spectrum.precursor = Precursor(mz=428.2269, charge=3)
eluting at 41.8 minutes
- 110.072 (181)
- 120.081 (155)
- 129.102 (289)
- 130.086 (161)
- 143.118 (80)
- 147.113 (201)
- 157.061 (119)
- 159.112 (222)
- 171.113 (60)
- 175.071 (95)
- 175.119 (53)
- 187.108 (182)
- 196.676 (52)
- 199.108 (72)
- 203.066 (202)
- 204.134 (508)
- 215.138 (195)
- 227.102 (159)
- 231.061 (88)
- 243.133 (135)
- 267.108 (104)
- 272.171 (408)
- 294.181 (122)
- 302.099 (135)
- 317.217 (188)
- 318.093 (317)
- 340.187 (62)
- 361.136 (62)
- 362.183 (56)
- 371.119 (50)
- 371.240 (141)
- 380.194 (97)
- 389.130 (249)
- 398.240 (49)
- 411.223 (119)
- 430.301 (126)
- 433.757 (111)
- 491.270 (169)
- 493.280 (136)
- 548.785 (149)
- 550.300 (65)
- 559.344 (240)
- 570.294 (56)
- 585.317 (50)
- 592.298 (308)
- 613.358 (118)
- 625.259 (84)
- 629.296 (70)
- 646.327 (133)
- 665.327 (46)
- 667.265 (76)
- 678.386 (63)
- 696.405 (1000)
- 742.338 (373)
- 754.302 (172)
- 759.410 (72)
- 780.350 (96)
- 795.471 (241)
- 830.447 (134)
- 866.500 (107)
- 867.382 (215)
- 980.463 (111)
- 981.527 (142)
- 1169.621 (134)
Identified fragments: 147.113: y1; 204.134: y2; 317.217: y3; 159.112: y3++; 430.301: y4; 559.344: y5; 696.405: y6; 795.471: y7; 398.240: y7++; 866.500: y8; 433.757: y8++; 981.527: y9; 491.270: y9++; 548.785: y10++; 592.298: y11++; 187.108: b2; 129.102: y1-H2O; 130.086: y1-NH3; 678.386: y6-H2O; 340.187: y6-NH3++; 143.118: AV-CO internal; 171.113: AV internal; 175.071: SD-CO internal; 203.066: SD internal; 215.138: EL-CO internal; 231.061: DD internal; 243.133: EL internal; 267.108: HE internal; 302.099: DDA internal; 318.093: SDD internal; 362.183: HEL-H2O internal; 380.194: HEL internal; 389.130: SDDA internal; 110.072: imm. H
Interpretation: VSDDAVHELLGK - 0.99
Molecular formula: C55H91N15O20 | Explained intensity: 64% | Organism: Sordaria macrospora | Neutral mass: 1281.659 Da | Specificity: one end was not made by the enzyme | Order not fixed by the main ion series: none

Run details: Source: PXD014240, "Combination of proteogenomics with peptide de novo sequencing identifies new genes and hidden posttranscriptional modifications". The sample is from Sordaria macrospora. Experimental condition: strain: R19027 (wild type); genotype: wild type; genome: PRJNA391581; material: mycelium; time: 7 days; medium: BMM liquid medium; method: trypsin digestion, pH 8. Proteolytic enzyme: trypsin.